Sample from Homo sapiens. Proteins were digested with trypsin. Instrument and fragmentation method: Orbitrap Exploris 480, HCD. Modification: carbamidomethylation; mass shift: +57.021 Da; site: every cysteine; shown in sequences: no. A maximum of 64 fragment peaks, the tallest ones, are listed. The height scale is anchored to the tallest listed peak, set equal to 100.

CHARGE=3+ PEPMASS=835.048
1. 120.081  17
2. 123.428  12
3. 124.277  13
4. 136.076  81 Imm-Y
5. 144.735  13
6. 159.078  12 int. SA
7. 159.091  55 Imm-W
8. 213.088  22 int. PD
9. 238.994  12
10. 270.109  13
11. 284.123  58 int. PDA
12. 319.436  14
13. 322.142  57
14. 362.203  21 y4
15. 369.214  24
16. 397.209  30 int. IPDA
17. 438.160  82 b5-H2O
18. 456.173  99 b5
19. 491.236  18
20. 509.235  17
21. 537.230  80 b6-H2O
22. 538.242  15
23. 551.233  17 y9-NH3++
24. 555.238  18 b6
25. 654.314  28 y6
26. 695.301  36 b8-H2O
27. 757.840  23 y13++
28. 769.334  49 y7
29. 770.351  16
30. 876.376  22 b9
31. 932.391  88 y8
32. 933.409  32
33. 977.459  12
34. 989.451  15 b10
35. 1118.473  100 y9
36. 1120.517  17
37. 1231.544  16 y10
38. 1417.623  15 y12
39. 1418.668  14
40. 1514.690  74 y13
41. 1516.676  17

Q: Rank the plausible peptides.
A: (-17.03)-QGADTVSAYIPDAIWYDYESGAK - firm

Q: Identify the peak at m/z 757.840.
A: m/z 757.840 is y13++: the last 13 residues (PDAIWYDYESGAK), charge 2+.

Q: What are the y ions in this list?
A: y4, y6, y7, y8, y9, y10, y12 and y13.

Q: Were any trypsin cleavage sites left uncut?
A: No.

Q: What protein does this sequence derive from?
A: Sucrase-isomaltase, intestinal (SI, P14410), residues 748 to 770.